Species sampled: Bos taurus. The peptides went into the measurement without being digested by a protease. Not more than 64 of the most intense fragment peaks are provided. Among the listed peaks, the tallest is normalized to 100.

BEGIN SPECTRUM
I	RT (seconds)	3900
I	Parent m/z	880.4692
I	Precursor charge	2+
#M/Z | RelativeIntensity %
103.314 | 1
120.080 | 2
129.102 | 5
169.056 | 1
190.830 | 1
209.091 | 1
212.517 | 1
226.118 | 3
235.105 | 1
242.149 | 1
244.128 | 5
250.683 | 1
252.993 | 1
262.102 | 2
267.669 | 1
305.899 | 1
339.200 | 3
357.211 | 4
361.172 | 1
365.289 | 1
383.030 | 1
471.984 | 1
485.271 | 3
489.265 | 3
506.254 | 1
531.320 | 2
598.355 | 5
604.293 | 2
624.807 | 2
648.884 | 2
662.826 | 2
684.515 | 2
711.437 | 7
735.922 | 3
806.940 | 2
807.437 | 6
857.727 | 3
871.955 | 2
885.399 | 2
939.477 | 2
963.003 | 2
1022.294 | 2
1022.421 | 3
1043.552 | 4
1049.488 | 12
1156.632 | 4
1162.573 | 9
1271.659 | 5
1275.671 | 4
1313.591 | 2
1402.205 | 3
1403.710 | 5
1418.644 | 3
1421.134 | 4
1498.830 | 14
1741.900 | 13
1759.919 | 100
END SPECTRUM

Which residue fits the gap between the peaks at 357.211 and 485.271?
The gap comes to 128.060. The residue that fits is glutamine (Q), residue mass 128.059.

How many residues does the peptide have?
Number of residues: 15.

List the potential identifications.
1. DKIQLISNMLDKVNE	99%

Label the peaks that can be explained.
226.118 b2-H2O | 244.128 b2 | 262.102 y2 | 339.200 b3-H2O | 357.211 b3 | 361.172 y3 | 485.271 b4 | 489.265 y4 | 598.355 b5 | 604.293 y5 | 711.437 b6 | 806.940 b14(2+) | 871.955 p-NH3(2+) | 1043.552 b9 | 1049.488 y9 | 1156.632 b10 | 1162.573 y10 | 1271.659 b11 | 1275.671 y11 | 1403.710 y12 | 1498.830 b13 | 1759.919 p

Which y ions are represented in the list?
y2, y3, y4, y5, y9, y10, y11 and y12.

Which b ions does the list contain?
b2, b3, b4, b5, b6, b9, b10, b11, b13 and b14.